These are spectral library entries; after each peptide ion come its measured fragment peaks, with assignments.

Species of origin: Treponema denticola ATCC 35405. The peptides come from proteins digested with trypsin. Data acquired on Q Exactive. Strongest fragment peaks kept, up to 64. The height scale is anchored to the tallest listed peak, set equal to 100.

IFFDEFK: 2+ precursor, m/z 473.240
120.081 100 immonium F
128.107 6
129.102 46 y1-H2O+
130.066 3
130.086 17 y1-NH3+
136.076 78
141.102 5
147.113 33 y1+
155.081 6
158.092 4
169.097 12
169.134 5
171.113 4
172.108 3
175.119 13
183.113 4
197.128 3
199.180 3
200.139 3
201.123 5
207.112 4
213.160 7
217.097 3
223.108 3
228.134 24
233.165 24 a2+
234.123 11
235.106 6
244.166 15
245.075 9
249.159 30
258.144 5
261.159 5 b2+
262.118 7
263.102 15
267.149 12
276.175 5
277.154 13 y2-NH3+
294.181 38 y2+
295.144 6
302.150 10
332.160 4
364.151 3
375.202 10
387.239 3
391.198 14
392.145 13 int(FDE)
405.213 10 y3-H2O+
409.183 4
410.170 8 int(FFD)
415.233 4
423.222 5 y3+
439.218 6
441.250 10
461.203 3
479.195 3
510.259 7
538.249 11 y4+
555.293 7
607.307 8
668.376 8
685.318 13 y5+
831.439 6
832.380 6 y6+
Posterior probability: 99%

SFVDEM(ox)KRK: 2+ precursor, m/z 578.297
120.081 21 immonium F
129.103 23 y1-H2O+
130.086 5 y1-NH3+
136.076 6
140.071 2
145.097 8
147.113 6 y1+
157.061 2
158.093 2
162.092 5
169.098 2
173.093 6
175.120 16
181.061 9
183.077 4
185.093 3
195.076 2
199.072 3
200.103 4
203.103 4
207.113 100 a2+
213.088 3
215.103 3
217.082 17
219.150 6
225.099 4
227.116 3
231.098 3
235.107 29 b2+
245.077 14
267.110 3
303.214 4 y2+
312.131 2
313.194 3
342.131 2
379.714 4 y6-CH4SO++
411.711 2 y6++
429.248 7 y7-CH4SO++
431.311 4 y3+
441.175 2
442.174 3
461.247 3 y7++
472.211 2
502.781 3
514.346 6 y4-CH4SO+
515.295 4
543.249 3
546.299 5 parent-CH4SO++
630.324 9
640.300 9
642.300 7
643.391 13 y5-CH4SO+
694.318 4
707.386 5 y5+
729.392 8
740.411 3
741.396 3
758.418 28 y6-CH4SO+
777.357 6
793.385 3
822.416 13 y6+
857.486 23 y7-CH4SO+
912.492 4
921.487 9 y7+
Posterior probability: 99%